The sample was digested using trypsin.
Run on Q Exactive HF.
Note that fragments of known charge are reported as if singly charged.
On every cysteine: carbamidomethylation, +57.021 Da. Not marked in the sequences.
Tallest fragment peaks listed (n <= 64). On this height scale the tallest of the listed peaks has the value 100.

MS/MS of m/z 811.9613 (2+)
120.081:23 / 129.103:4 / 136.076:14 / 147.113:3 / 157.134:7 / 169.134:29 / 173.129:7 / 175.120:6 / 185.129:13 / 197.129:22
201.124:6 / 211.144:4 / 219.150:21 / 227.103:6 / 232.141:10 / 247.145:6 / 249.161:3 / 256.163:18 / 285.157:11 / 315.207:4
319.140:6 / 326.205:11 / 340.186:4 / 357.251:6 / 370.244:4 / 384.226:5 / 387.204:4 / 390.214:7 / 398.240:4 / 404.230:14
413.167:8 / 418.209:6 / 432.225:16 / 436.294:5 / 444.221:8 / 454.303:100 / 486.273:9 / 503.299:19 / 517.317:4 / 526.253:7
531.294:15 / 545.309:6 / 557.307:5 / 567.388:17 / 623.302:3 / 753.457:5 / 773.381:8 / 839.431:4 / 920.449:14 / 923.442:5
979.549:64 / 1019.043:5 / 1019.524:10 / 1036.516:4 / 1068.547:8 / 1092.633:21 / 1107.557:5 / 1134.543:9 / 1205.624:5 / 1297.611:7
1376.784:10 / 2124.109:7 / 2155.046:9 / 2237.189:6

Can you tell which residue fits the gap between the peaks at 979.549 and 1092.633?
Between the peaks lies a gap of 113.084, matching leucine or isoleucine (L/I), for which the residue mass is 113.084.

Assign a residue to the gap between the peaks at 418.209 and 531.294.
The residue mass of leucine or isoleucine (L/I) is 113.084, which matches the gap of 113.085.

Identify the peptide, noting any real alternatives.
VFGGGIIPEADIPPLK
Confidence in the match: 0.99

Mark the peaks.
120.08 [F immonium], 129.10 [y1-18], 147.11 [y1], 211.14 [IP internal], 219.15 [a2], 227.10 [PE internal], 247.15 [b2], 285.16 [GGGI internal], 319.14 [FGGG internal], 340.19 [IPE internal], 357.25 [y3], 390.21 [a5], 413.17 [PEAD internal], 418.21 [b5], 436.29 [y4-18], 454.30 [y4], 503.30 [a6], 526.25 [PEADI internal], 531.29 [b6], 567.39 [y5], 623.30 [PEADIP internal], 753.46 [y7], 979.55 [y9], 1092.63 [y10], 1376.78 [y14]

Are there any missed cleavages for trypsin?
None were missed.

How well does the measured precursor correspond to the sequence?
The mass error is +0.1 ppm, as the calculated m/z is 811.9612.